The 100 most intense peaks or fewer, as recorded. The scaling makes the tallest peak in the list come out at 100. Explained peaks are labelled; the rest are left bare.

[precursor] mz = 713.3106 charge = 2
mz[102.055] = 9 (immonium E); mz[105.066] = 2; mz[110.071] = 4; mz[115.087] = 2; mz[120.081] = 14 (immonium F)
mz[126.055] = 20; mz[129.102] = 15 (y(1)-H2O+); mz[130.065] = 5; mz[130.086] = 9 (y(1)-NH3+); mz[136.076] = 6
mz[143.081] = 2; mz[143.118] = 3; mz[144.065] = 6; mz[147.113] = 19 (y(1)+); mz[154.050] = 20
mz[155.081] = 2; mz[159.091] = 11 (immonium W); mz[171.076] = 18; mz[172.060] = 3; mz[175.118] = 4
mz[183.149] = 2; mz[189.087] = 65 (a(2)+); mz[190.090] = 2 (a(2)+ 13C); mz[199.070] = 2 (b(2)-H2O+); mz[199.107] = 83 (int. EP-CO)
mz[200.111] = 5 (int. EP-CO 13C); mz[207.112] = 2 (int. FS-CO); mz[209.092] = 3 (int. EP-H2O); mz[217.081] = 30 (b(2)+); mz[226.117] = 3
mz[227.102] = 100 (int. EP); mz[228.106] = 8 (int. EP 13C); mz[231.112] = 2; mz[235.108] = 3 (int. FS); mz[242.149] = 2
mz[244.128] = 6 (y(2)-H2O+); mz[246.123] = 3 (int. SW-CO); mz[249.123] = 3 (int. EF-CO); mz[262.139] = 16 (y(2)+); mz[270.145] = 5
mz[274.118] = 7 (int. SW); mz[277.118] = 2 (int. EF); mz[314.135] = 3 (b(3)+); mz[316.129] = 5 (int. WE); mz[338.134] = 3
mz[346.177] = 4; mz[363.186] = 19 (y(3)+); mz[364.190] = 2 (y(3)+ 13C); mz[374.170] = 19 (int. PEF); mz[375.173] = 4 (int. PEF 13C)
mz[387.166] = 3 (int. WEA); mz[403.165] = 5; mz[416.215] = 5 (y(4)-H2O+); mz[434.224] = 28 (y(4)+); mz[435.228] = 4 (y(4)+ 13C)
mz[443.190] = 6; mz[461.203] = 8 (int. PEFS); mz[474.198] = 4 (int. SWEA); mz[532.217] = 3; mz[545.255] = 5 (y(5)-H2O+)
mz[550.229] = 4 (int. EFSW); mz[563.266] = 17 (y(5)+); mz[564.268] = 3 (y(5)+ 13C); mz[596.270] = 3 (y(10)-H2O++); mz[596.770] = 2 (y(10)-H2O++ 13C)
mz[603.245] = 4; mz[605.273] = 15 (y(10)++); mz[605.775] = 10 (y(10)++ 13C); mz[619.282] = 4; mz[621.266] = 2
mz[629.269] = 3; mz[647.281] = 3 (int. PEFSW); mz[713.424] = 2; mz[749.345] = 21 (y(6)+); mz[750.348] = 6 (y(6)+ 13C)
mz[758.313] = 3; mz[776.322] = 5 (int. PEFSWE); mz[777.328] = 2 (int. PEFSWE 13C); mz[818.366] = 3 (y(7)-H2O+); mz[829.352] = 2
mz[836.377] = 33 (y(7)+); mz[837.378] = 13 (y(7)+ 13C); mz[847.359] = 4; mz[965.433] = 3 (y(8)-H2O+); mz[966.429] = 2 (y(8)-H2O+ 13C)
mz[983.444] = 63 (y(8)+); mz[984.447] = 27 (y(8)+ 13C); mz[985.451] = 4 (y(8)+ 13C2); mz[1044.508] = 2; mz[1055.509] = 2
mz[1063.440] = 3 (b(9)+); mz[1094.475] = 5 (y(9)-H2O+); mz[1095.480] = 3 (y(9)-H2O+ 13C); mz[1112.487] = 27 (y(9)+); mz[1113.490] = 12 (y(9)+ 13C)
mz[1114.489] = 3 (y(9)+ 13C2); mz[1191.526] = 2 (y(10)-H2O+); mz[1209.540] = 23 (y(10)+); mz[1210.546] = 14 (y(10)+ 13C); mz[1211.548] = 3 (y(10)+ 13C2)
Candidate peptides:
* SEPEFSWEATDK 99%
Calculated mass: 1424.6096 Da
Mass error: -2.1 ppm
Explained intensity: 84%
Bonds covered: 10 of 11
Protein: S-adenosylmethionine synthase (metK, Q7WQX8)
Position in protein: 368-379
Stretches of unproven order: S1-E2

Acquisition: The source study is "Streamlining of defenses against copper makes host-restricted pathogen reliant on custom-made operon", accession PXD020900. The sample under study is from Bordetella bronchiseptica. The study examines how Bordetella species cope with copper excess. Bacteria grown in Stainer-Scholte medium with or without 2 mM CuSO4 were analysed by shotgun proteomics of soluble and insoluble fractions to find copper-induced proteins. Sample conditions: material: cells; medium: Stainer-Scholte medium. Protease used: trypsin. Instrument for these spectra: Q Exactive.